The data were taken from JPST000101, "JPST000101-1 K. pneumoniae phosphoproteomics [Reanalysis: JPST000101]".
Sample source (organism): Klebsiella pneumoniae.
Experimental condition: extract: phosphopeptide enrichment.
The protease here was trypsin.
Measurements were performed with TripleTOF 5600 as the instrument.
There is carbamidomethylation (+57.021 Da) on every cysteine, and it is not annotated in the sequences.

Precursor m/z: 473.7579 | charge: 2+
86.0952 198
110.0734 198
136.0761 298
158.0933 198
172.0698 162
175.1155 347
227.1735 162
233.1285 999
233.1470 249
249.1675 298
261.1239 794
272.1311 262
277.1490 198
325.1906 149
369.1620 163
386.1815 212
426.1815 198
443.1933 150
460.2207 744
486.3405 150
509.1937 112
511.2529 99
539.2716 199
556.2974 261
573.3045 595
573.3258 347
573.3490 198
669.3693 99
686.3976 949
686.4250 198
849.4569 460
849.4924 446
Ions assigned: 86.0952 L/I immonium | 136.0761 Y immonium | 158.0933 y1-NH3 | 172.0698 int GN | 175.1155 y1 | 227.1735 int II | 233.1285 a2 | 261.1239 b2 | 272.1311 y2-NH3 | 386.1815 y3-NH3 | 443.1933 y4-NH3 | 460.2207 y4 | 573.3045 y5 | 669.3693 y6-NH3 | 686.3976 y6 | 849.4569 y7
Candidate sequences:
1) PYIIGNNR (confident)
Intensity explained: 66%
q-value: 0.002
Order not fixed by the main ion series: G5-N7